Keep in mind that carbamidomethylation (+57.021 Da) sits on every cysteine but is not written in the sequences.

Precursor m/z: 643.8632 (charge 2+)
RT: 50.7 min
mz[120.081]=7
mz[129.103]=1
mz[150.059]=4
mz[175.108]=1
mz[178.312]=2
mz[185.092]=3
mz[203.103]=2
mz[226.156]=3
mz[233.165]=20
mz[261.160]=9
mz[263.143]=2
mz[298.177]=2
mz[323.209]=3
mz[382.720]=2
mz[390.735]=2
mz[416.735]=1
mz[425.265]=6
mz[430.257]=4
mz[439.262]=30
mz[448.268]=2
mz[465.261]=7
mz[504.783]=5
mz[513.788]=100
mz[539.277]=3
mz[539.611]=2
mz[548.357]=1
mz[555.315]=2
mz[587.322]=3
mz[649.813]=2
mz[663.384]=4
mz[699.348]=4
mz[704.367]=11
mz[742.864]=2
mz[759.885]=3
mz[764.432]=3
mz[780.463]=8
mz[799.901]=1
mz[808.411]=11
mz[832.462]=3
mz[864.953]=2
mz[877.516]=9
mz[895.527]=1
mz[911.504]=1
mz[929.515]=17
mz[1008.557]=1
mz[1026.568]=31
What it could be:
- IFPPKPKDTLM | tentative, 50%
- LFPPKPKDTLM | tentative, 50%
Neutral mass: 1285.712 Da
What each peak is, taking the likeliest candidate: 120.081 -> imm F; 150.059 -> y_1; 226.156 -> internal PK; 233.165 -> a_2; 261.160 -> b_2; 263.143 -> y_2; 323.209 -> internal PPK; 416.735 -> y_7²⁺; 465.261 -> y_8²⁺; 504.783 -> y_9-H2O²⁺; 513.788 -> y_9²⁺; 548.357 -> internal PPKPK; 555.315 -> internal PKDTL; 587.322 -> y_10²⁺; 663.384 -> b_6-NH3; 704.367 -> y_6; 832.462 -> y_7; 911.504 -> y_8-H2O; 929.515 -> y_8; 1008.557 -> y_9-H2O; 1026.568 -> y_9

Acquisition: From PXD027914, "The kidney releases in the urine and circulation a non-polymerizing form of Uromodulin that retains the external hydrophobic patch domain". Organism(s): Homo sapiens. The sample: method: Orbitrap Fusion Lumos, chymotrypsin digest, EThcD. The digestion used chymotrypsin. The fragments were produced by HCD.